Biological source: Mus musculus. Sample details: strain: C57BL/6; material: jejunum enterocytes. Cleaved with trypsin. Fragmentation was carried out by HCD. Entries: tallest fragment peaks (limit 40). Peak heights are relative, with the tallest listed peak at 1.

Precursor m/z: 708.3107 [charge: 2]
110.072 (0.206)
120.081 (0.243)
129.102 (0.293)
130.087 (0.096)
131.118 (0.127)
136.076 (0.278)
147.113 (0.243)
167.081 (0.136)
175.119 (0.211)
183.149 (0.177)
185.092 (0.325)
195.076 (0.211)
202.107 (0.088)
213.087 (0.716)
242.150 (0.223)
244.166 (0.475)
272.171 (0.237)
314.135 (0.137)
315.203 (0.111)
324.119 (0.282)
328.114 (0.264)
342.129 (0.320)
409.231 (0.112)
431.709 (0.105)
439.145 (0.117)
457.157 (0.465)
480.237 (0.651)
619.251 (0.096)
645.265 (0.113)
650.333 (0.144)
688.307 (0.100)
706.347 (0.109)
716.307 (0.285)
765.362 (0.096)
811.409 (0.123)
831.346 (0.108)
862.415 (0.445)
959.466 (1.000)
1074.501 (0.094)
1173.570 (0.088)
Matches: {"(+26)-EGEDPPDGFMAPK": 0.85}
Theoretical neutral mass: 1414.6075 Da
Explained intensity: 69%
Cleavages seen: 9 of 12
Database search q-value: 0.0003
Peak identities:
| m/z | ion |
|---|---|
| 147.11 | y1 |
| 244.17 | y2 |
| 315.20 | y3 |
| 650.33 | y6 |
| 765.36 | y7 |
| 862.42 | y8 |
| 431.71 | y8++ |
| 959.47 | y9 |
| 480.24 | y9++ |
| 1074.50 | y10 |
| 213.09 | b2 |
| 342.13 | b3 |
| 457.16 | b4 |
| 129.10 | y1-H2O |
| 130.09 | y1-NH3 |
| 195.08 | b2-H2O |
| 324.12 | b3-H2O |
| 439.15 | b4-H2O |
| 185.09 | a2 |
| 314.14 | a3 |
| 619.25 | int. PDGFMA |
| 120.08 | imm F |